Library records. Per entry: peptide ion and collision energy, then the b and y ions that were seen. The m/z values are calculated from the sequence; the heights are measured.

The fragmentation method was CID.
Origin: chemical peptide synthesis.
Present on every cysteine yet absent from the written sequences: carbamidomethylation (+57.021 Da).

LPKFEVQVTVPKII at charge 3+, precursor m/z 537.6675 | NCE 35
* 211.144=11 <b2>
* 335.729=5 <y6²⁺>
* 385.263=11 <y7²⁺>
* 421.742=11 <b7²⁺>
* 449.292=11 <y8²⁺>
* 470.334=95 <y4>
* 471.276=95 <b8²⁺>
* 498.826=11 <y9²⁺>
* 521.800=32 <b9²⁺>
* 563.348=11 <y10²⁺>
* 569.402=21 <y5>
* 571.334=26 <b10²⁺>
* 670.450=53 <y6>
* 700.929=100 <y12²⁺>
* 714.419=21 <b6>
* 740.450=63 <b13²⁺>
* 769.518=5 <y7>
* 842.477=16 <b7>
* 941.545=11 <b8>

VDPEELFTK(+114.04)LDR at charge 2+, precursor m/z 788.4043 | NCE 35
* 290.146=2 <y2>
* 403.230=4 <y3>
* 570.241=3 <b5>
* 645.368=6 <y4>
* 681.357=100 <y10²⁺>
* 683.325=7 <b6>
* 738.870=4 <y11²⁺>
* 746.416=11 <y5>
* 830.393=4 <b7>
* 893.484=15 <y6>
* 931.441=2 <b8>
* 1006.568=8 <y7>
* 1135.611=5 <y8>
* 1173.579=2 <b9>
* 1286.663=2 <b10>
* 1361.706=1 <y10>
* 1401.690=2 <b11>

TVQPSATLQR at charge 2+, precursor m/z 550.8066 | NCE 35
* 175.119=4 <y1>
* 201.123=13 <b2>
* 303.178=4 <y2>
* 329.182=30 <b3>
* 338.193=2 <y6²⁺>
* 386.719=2 <y7²⁺>
* 416.262=5 <y3>
* 450.749=77 <y8²⁺>
* 500.283=1 <y9²⁺>
* 513.267=2 <b5>
* 517.309=9 <y4>
* 584.304=2 <b6>
* 588.346=4 <y5>
* 675.378=2 <y6>
* 772.431=100 <y7>
* 900.490=17 <y8>
* 926.494=2 <b9>

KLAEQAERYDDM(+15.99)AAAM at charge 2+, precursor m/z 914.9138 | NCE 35
* 313.223=2 <b3>
* 442.266=2 <b4>
* 510.205=4 <y5>
* 545.288=1 <b9²⁺>
* 570.325=2 <b5>
* 602.801=2 <b10²⁺>
* 625.232=4 <y6>
* 641.362=2 <b6>
* 660.315=3 <b11²⁺>
* 733.833=8 <b12²⁺>
* 740.259=3 <y7>
* 758.806=11 <y13²⁺>
* 769.351=19 <b13²⁺>
* 770.404=4 <b7>
* 794.324=4 <y14²⁺>
* 804.870=75 <b14²⁺>
* 840.388=100 <b15²⁺>
* 850.866=25 <y15²⁺>
* 926.505=4 <b8>
* 1059.423=6 <y9>
* 1089.569=3 <b9>
* 1188.466=3 <y10>
* 1204.596=16 <b10>
* 1259.503=3 <y11>
* 1319.623=17 <b11>
* 1387.562=3 <y12>
* 1466.658=2 <b12>
* 1516.604=2 <y13>
* 1587.641=3 <y14>
* 1700.725=2 <y15>

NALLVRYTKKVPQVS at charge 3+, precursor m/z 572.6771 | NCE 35
* 186.087=7 <b2>
* 205.118=3 <y2>
* 299.171=18 <b3>
* 334.216=1 <b6²⁺>
* 412.255=5 <b4>
* 430.230=9 <y4>
* 443.771=1 <y8²⁺>
* 466.272=3 <b8²⁺>
* 511.324=21 <b5>
* 525.303=1 <y9²⁺>
* 530.319=3 <b9²⁺>
* 594.367=4 <b10²⁺>
* 603.354=6 <y10²⁺>
* 643.901=18 <b11²⁺>
* 652.888=36 <y11²⁺>
* 657.393=42 <y6>
* 667.425=2 <b6>
* 692.427=2 <b12²⁺>
* 709.430=100 <y12²⁺>
* 756.456=41 <b13²⁺>
* 765.972=70 <y13²⁺>
* 785.488=3 <y7>
* 801.490=12 <y14²⁺>
* 830.488=2 <b7>
* 931.536=2 <b8>

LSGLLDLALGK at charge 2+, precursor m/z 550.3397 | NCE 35
* 201.123=15 <b2>
* 204.134=11 <y2>
* 258.145=15 <b3>
* 317.218=13 <y3>
* 371.229=29 <b4>
* 388.255=12 <y4>
* 450.282=5 <y9²⁺>
* 484.313=21 <b5>
* 493.798=7 <y10²⁺>
* 501.340=12 <y5>
* 599.340=7 <b6>
* 616.366=59 <y6>
* 712.424=5 <b7>
* 729.451=100 <y7>
* 783.461=10 <b8>
* 842.535=7 <y8>
* 896.545=13 <b9>
* 899.556=73 <y9>
* 953.567=2 <b10>
* 986.588=19 <y10>

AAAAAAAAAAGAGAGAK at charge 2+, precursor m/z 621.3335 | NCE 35
* 214.119=1 <b3>
* 218.150=3 <y2>
* 275.171=13 <y3>
* 285.156=3 <b4>
* 346.208=14 <y4>
* 356.193=8 <b5>
* 403.230=31 <y5>
* 427.230=15 <b6>
* 474.267=25 <y6>
* 498.267=25 <b7>
* 531.289=100 <y7>
* 550.296=1 <y15²⁺>
* 569.304=39 <b8>
* 602.326=45 <y8>
* 640.341=42 <b9>
* 673.363=41 <y9>
* 711.378=83 <b10>
* 744.400=32 <y10>
* 768.400=23 <b11>
* 815.437=24 <y11>
* 839.437=29 <b12>
* 886.474=14 <y12>
* 896.458=17 <b13>
* 957.511=5 <y13>
* 967.496=20 <b14>
* 1024.517=8 <b15>
* 1095.554=17 <b16>